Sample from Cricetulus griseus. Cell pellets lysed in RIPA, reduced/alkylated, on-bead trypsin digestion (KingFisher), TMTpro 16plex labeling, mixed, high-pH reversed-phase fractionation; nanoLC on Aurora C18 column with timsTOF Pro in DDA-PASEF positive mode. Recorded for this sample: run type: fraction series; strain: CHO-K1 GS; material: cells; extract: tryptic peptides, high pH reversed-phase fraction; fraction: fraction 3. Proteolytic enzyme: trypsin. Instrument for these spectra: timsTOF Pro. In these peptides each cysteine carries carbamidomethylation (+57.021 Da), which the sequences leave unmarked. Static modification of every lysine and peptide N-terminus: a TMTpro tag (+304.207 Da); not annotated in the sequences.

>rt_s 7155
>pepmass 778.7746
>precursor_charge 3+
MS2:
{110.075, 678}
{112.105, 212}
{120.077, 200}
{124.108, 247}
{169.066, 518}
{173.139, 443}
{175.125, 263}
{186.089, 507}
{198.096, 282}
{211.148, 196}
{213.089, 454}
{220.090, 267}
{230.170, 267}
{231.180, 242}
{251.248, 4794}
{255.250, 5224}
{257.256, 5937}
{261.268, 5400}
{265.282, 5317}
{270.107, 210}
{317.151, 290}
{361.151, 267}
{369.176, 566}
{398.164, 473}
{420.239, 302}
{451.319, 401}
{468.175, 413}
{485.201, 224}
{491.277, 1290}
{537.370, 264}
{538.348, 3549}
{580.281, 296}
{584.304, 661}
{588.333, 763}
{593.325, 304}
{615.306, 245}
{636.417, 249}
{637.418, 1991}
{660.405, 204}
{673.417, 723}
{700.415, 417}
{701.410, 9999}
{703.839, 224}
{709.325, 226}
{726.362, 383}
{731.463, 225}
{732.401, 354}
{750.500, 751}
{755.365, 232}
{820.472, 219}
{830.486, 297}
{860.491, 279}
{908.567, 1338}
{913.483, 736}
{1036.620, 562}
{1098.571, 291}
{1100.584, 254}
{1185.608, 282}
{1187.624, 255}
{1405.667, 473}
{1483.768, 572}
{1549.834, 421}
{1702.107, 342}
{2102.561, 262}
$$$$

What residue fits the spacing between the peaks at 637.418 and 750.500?
gap=113.082; residue=leucine or isoleucine (L/I); residue mass=113.084

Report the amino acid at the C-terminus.
The residue is lysine (K).

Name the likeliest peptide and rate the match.
1) DAPLPDGQSLQGTLVSK (99%)

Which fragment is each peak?
y1 = 451.319; y2 = 538.348; y3 = 637.418; y4 = 750.500; y6 = 908.567; y7 = 1036.620; b1 = 420.239; b2 = 491.277; b3 = 588.333; b4 = 701.410; b6 = 913.483; b8 = 1098.571; b9 = 1185.608; b12 = 1483.768; a4 = 673.417; int(PDG) = 270.107; int(PDGQ) = 398.164

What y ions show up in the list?
y1, y2, y3, y4, y6 and y7.

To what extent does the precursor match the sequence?
-2.9 ppm, based on a calculated m/z of 778.7769.

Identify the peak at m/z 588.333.
Ion: b3. m/z: 588.333. Corresponds to the first 3 residues (DAP), charge 1+.